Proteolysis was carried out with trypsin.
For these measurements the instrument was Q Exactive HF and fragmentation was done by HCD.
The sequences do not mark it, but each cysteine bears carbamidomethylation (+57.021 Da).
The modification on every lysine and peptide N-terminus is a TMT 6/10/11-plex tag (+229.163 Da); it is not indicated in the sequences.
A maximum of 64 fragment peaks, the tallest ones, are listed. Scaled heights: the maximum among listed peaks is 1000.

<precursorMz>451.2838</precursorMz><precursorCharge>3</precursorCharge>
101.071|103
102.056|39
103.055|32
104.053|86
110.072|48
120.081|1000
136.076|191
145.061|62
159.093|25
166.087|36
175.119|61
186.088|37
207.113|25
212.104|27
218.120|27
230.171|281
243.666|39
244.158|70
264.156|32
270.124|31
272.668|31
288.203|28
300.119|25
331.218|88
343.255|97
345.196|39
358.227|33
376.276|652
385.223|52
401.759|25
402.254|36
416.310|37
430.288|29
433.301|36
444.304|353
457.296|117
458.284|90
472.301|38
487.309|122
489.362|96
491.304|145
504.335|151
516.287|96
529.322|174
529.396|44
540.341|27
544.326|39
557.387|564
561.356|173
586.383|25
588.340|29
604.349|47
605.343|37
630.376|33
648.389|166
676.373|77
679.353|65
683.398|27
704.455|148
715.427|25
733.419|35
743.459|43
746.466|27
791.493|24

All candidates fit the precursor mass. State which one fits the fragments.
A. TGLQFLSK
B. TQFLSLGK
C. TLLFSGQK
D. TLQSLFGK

C. b and y ions with a match: 2 for A, 3 for B, 9 for C and 4 for D.

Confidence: high, 99%
Annotated peaks:
120.081: immonium F
376.276: y1
557.387: b3
444.304: b2
230.171: tag ion
561.356: y3
648.389: y4
504.335: y2
704.455: b4
487.309: y2-NH3
101.071: immonium Q
331.218: b1
244.158: y2-NH3 2+
145.061: int. SG
529.396: a3
544.326: y3-NH3
416.310: a2
186.088: int. GQ
630.376: y4-H2O
272.668: y3-NH3 2+
791.493: b5